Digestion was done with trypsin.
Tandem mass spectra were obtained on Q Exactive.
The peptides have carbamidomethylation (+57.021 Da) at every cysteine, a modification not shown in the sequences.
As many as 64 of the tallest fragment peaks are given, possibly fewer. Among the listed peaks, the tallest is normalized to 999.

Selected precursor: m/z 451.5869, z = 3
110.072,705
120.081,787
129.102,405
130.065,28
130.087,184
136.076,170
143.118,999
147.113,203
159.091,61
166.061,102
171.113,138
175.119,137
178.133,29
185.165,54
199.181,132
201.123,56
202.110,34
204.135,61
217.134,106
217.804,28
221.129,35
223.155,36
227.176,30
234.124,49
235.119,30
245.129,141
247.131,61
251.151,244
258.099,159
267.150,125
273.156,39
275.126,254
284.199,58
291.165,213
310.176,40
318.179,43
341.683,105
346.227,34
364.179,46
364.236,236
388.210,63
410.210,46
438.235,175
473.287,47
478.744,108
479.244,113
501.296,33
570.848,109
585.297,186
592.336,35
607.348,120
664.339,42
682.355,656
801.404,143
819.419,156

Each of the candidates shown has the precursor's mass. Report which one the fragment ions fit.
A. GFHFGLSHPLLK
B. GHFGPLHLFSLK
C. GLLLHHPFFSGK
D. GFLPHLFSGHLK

Answer: C (GLLLHHPFFSGK). b and y ions matched in the spectrum: 1 for A, 1 for B, 12 for C and 3 for D.

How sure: 99%
Labelled peaks:
147.113: y1 +K
204.135: y2 +G
291.165: y3 +S
438.235: y4 +F
585.297: y5 +F
682.355: y6 +P
341.683: y6²⁺
819.419: y7 +H
410.210: y7²⁺
478.744: y8²⁺ +H
171.113: b2 +GL
284.199: b3 +L
129.102: y1-H2O
130.087: y1-NH3
273.156: y3-H2O
664.339: y6-H2O
801.404: y7-H2O
143.118: a2
199.181: int(LL-CO)
217.134: int(PF-CO)
223.155: int(LH-CO)
227.176: int(LL)
235.119: int(HP)
245.129: int(PF)
247.131: int(HH-CO)
251.151: int(LH)
275.126: int(HH)
364.236: int(LLH)
388.210: int(LHH)
501.296: int(LLHH)
110.072: H immonium
120.081: F immonium
479.244: y8²⁺ isotope